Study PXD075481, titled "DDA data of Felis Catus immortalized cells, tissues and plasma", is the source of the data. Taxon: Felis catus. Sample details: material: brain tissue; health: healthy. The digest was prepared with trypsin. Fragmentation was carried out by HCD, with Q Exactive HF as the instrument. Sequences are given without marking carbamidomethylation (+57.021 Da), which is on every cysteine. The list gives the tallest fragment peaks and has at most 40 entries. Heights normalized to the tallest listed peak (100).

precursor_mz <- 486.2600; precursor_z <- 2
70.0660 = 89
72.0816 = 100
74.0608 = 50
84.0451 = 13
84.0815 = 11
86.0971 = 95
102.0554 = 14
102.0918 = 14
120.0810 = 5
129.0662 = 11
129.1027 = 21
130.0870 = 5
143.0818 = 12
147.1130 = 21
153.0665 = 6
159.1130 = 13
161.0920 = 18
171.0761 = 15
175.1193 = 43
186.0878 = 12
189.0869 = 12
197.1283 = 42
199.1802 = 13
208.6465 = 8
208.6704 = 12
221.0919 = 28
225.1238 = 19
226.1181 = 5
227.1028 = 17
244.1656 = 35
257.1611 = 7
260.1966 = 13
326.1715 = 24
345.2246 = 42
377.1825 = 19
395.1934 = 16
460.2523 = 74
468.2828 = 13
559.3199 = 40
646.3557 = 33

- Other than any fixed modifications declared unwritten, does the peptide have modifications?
  Yep: cyclisation to pyroglutamate on the N-terminus.

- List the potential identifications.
  [-17.0265]-QITSVDAVR, 99%

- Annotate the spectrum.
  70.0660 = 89 unknown
72.0816 = 100 immonium V
74.0608 = 50 immonium T
84.0451 = 13 a1
84.0815 = 11 unknown
86.0971 = 95 immonium L/I
102.0554 = 14 unknown
102.0918 = 14 unknown
120.0810 = 5 unknown
129.0662 = 11 unknown
129.1027 = 21 unknown
130.0870 = 5 unknown
143.0818 = 12 unknown
147.1130 = 21 unknown
153.0665 = 6 unknown
159.1130 = 13 unknown
161.0920 = 18 int TS-CO
171.0761 = 15 int TS-H2O
175.1193 = 43 y1
186.0878 = 12 unknown
189.0869 = 12 int TS
197.1283 = 42 a2
199.1802 = 13 unknown
208.6465 = 8 unknown
208.6704 = 12 unknown
221.0919 = 28 unknown
225.1238 = 19 b2
226.1181 = 5 unknown
227.1028 = 17 unknown
244.1656 = 35 unknown
257.1611 = 7 y2-NH3
260.1966 = 13 unknown
326.1715 = 24 b3
345.2246 = 42 y3
377.1825 = 19 unknown
395.1934 = 16 b4-H2O
460.2523 = 74 y4
468.2828 = 13 unknown
559.3199 = 40 y5
646.3557 = 33 y6

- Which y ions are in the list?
  y1, y3, y4, y5 and y6.

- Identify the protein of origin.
  EMAP like 2 (EML2, A0ABI8AKQ9), residues 740 to 748.

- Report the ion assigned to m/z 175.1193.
  The annotation at m/z 175.1193 is y1, which stands for the last residue (R), charge 1+.